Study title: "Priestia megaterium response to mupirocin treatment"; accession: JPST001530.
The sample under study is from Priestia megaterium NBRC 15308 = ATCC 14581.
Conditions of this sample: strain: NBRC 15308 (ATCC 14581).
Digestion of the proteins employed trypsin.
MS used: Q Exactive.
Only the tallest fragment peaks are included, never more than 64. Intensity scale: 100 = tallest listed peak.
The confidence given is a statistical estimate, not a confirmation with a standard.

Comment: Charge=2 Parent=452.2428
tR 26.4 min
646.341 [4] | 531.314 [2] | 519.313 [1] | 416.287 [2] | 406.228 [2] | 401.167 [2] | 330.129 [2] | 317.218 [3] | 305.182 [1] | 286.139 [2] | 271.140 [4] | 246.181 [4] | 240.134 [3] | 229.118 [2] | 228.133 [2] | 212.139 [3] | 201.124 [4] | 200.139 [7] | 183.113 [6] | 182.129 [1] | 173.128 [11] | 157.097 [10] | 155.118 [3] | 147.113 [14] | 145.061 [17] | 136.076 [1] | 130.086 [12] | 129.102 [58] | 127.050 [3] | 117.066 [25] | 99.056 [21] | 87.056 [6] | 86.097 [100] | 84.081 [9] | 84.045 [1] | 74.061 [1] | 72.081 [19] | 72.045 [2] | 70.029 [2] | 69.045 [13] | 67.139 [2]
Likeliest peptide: GSLDDVAVK - near certain, 99%
Molecular formula: C38H66N10O15; Calculated mass: 902.4709 Da; Precursor error: +0.1 ppm; Bonds covered: 7 of 8; Protein match: Oligopeptide-binding protein oppA (oppA, A0A0B6AJB9); Protein positions: 160-168; Organism: Priestia megaterium
Marked peaks:
646.341 [4] "y6+" | 531.314 [2] "y5+" | 519.313 [1] "unassigned" | 416.287 [2] "y4+" | 406.228 [2] "unassigned" | 401.167 [2] "DDVA internal" | 330.129 [2] "DDV internal" | 317.218 [3] "y3+" | 305.182 [1] "unassigned" | 286.139 [2] "DVA internal" | 271.140 [4] "unassigned" | 246.181 [4] "y2+" | 240.134 [3] "b3-H2O+" | 229.118 [2] "LD internal" | 228.133 [2] "unassigned" | 212.139 [3] "unassigned" | 201.124 [4] "SL internal" | 200.139 [7] "unassigned" | 183.113 [6] "SL-H2O internal" | 182.129 [1] "unassigned" | 173.128 [11] "SL-CO internal" | 157.097 [10] "unassigned" | 155.118 [3] "unassigned" | 147.113 [14] "y1+" | 145.061 [17] "b2+" | 136.076 [1] "unassigned" | 130.086 [12] "y1-NH3+" | 129.102 [58] "y1-H2O+" | 127.050 [3] "b2-H2O+" | 117.066 [25] "a2+" | 99.056 [21] "unassigned" | 87.056 [6] "unassigned" | 86.097 [100] "L/I immonium" | 84.081 [9] "K-NH3 immonium" | 84.045 [1] "unassigned" | 74.061 [1] "unassigned" | 72.081 [19] "V immonium" | 72.045 [2] "unassigned" | 70.029 [2] "unassigned" | 69.045 [13] "unassigned" | 67.139 [2] "unassigned"